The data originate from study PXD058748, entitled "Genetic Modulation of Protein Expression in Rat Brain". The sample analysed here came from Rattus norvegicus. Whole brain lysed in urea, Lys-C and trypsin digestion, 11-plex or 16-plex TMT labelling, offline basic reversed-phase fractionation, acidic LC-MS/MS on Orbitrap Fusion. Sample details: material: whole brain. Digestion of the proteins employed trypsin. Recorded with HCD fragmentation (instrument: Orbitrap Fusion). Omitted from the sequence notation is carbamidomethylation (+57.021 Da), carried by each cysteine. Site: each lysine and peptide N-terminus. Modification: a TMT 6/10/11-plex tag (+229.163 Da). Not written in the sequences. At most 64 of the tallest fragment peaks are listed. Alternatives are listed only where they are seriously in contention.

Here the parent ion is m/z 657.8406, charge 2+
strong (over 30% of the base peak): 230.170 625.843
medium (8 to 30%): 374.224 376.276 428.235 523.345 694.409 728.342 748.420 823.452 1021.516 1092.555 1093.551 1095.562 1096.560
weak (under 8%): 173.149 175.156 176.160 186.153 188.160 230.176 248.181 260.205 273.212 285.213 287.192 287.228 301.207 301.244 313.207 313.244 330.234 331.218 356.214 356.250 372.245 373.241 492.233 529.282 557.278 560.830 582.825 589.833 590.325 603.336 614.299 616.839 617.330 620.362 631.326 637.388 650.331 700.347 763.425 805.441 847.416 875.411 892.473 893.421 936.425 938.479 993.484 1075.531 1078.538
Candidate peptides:
1) M[+15.9949]DEGNFK [0.90]
Theoretical neutral mass: 1313.6691 Da; Precursor error: -1.9 ppm; Intensity explained: 53%; Bonds covered: 6 of 6; From protein: Neural cell adhesion molecule 1 (Ncam1, A0A8I6ACD2); Species: Rattus norvegicus; Residues whose order the peaks leave open: none
Marked peaks: 230.170 is whole tag, 376.276 is y(1), 428.235 is b(2)-CH4SO, 492.233 is b(2), 523.345 is y(2), 557.278 is b(3)-CH4SO, 614.299 is b(4)-CH4SO, 620.362 is y(3)-NH3, 625.843 is p-CH4SO^2, 637.388 is y(3), 694.409 is y(4), 728.342 is b(5)-CH4SO, 805.441 is y(5)-H2O, 823.452 is y(5), 875.411 is b(6)-CH4SO, 938.479 is y(6)